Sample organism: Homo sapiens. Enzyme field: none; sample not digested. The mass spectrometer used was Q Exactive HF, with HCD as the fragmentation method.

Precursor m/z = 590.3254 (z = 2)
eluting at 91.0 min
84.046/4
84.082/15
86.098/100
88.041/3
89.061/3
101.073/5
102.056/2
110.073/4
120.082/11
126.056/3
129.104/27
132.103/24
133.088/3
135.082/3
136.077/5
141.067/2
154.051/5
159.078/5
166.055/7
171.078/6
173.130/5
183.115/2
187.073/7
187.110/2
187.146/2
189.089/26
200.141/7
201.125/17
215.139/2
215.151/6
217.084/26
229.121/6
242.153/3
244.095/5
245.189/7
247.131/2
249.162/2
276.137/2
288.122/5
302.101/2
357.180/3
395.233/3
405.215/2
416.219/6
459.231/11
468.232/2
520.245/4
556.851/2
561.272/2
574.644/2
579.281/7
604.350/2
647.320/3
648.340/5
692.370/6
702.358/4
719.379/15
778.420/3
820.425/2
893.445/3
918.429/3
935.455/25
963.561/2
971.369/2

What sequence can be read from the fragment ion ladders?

Given a precursor m/z of 590.3254 and a charge of 2+, the neutral mass equals 1178.636 Da.

y ladder, starting at 19.018 for water plus a proton, read from the C-terminus:
y1 132.103: +113.085 = L/I
y2 245.189: +113.086 = L/I
y? 963.561: +718.372 = a gap (residues unknown)
From the end of the y ladder to the whole peptide (MH+): 216.08 = maybe C + L/I, or D + T, or E + S; order not shown

We read the b series from the N-terminus, starting from a proton (1.007):
b2 217.084: +216.077 = maybe C + L/I, or D + T, or E + S; order not shown
b3 288.122: +71.038 = A
b4 416.219: +128.097 = K
b5 579.281: +163.062 = Y
b6 692.370: +113.089 = L/I
b7 820.425: +128.055 = Q
b8 935.455: +115.030 = D
Step from the last b ion to MH+ less water: 226.18 = perhaps L/I + L/I

So far the sequence reads <gap 216.077>AKYLQDLL, with masses in place of the unread parts. Each L may be isoleucine.

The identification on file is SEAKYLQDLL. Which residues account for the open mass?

Gap 216.077 -> SE (216.075)
Peptide mass: 1178.618 Da (calculated).

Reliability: 99%
Assigned peaks: y1 = 132.103 | y2 = 245.189 | y8 = 963.561 | b2 = 217.084 | b3 = 288.122 | b4 = 416.219 | b5 = 579.281 | b6 = 692.370 | b7 = 820.425 | b8 = 935.455 | b8^2+ = 468.232 | b5-18 = 561.272 | b8-17 = 918.429 | b8-18^2+ = 459.231 | a2 = 189.089 | int AK = 200.141 | int DL-28 = 201.125 | int DL = 229.121 | int LQ = 242.153 | int QD = 244.095 | int LQD = 357.180 | int YLQ = 405.215 | int YLQD = 520.245 | imm. E-18 = 84.046 | imm. K-17 = 84.082 | imm. L/I = 86.098 | imm. D = 88.041 | imm. Q = 101.073 | imm. E = 102.056 | imm. Y = 136.077